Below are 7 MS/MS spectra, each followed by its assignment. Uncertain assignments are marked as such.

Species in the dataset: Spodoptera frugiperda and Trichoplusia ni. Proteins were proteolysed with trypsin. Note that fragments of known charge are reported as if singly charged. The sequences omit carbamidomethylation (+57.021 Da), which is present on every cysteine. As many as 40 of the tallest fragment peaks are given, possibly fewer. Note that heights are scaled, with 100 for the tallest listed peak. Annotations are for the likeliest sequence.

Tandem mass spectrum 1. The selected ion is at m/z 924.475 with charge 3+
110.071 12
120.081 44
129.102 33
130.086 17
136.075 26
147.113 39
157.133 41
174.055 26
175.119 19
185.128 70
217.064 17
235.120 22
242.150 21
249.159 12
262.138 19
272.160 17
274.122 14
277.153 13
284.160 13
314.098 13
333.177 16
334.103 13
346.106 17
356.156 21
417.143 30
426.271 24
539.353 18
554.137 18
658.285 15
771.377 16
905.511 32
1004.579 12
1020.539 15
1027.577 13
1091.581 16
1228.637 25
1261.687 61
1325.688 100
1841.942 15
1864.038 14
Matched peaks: no assignments
Candidate: no reliable match

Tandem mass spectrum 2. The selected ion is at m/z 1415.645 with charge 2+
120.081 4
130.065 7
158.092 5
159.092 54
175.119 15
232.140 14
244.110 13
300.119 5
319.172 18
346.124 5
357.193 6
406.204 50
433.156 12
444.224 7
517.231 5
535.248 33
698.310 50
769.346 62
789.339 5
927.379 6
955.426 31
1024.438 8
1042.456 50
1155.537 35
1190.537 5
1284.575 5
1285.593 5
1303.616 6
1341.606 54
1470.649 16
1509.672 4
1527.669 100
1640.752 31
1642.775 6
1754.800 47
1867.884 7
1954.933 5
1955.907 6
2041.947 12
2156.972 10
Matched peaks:
158.092  y1-NH3
159.092  imm W
175.119  y1
232.140  y2
244.110  GW internal
319.172  y3
346.124  TED internal
357.193  b3
406.204  y4
433.156  STED internal
444.224  b4
517.231  y5-H2O
535.248  y5
698.310  y6
769.346  y7
789.339  b7
955.426  y8
1024.438  y9-H2O
1042.456  y9
1155.537  y10
1190.537  b11
1284.575  y11
1303.616  b12
1341.606  y12
1470.649  y13
1509.672  y14-H2O
1527.669  y14
1640.752  y15
1754.800  y16
1867.884  y17
2041.947  y19
2156.972  y20
Candidate: IGWSTEDSSLNLGEGELSWAYESSGR (high, 99%)

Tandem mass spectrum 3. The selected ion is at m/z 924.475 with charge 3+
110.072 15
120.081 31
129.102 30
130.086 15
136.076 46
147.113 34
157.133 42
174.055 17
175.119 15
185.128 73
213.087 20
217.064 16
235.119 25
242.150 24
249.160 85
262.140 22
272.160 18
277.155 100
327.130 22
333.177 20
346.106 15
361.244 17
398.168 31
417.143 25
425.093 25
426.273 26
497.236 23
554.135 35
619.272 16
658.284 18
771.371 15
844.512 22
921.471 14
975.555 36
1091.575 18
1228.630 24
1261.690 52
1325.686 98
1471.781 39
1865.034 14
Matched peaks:
110.072  imm H
129.102  y1-H2O
130.086  y1-NH3
147.113  y1
157.133  a2
185.128  b2
262.140  y2
272.160  b3
333.177  y3
Candidate: IASCM(ox)EALGTLLALPHAVGASM(ox)VLADK (low, 40%)

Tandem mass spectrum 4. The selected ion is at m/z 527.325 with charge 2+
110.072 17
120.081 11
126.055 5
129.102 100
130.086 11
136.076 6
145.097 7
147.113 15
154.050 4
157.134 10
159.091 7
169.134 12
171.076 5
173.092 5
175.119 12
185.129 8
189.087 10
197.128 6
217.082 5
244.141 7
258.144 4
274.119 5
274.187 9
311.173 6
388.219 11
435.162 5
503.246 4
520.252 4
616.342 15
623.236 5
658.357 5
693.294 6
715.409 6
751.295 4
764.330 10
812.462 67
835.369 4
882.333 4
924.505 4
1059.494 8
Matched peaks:
175.119  y1
274.187  y2
311.173  PVN internal
616.342  y5
715.409  y6
812.462  y7
Candidate: IKPVNVEVR (fairly high, 90%)
Source protein: Nuclear pore complex protein Nup214 (LOC118264359, A0A9R0E7Z1); Taxon: Spodoptera frugiperda

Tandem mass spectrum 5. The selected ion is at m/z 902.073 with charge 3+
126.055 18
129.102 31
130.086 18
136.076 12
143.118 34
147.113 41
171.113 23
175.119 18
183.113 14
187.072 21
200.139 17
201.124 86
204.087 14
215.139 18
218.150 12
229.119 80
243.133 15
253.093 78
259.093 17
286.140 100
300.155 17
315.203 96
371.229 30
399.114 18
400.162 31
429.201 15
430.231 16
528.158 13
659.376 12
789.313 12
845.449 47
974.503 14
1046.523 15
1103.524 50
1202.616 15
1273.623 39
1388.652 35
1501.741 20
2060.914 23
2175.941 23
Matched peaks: no assignments
Candidate: unknown

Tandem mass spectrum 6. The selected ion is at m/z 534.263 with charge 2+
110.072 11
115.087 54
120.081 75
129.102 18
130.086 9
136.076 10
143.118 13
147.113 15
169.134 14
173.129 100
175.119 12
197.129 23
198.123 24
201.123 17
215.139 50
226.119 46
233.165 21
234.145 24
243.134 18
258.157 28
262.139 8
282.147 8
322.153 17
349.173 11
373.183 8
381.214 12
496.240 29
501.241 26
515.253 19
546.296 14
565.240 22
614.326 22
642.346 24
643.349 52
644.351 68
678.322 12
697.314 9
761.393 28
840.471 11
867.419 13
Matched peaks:
120.081  imm F
175.119  y1
215.139  a2
243.134  b2
258.157  y2-CH4SO
322.153  y2
373.183  y3-CH4SO
501.241  y4-CH4SO
565.240  y4
614.326  y5-CH4SO
678.322  y5
761.393  y6-CH4SO
Candidate: ELFIQDM(ox)R (medium, 80%)

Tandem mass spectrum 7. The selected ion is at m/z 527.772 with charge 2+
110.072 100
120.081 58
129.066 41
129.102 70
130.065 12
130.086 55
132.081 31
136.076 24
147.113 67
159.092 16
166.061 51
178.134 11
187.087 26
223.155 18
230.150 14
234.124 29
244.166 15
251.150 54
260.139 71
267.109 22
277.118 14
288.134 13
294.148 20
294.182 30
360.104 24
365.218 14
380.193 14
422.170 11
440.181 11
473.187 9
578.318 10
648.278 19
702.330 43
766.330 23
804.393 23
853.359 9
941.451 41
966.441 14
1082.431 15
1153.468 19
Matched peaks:
110.072  imm H
120.081  imm F
129.102  y1-H2O
130.086  y1-NH3
136.076  imm Y
147.113  y1
223.155  a2
251.150  b2
267.109  HE internal
277.118  EF internal
294.182  y2
365.218  y3
380.193  b3
422.170  EFY-H2O internal
440.181  EFY internal
804.393  y6
941.451  y7
Candidate: IHEFYAFK (fairly high, 95%)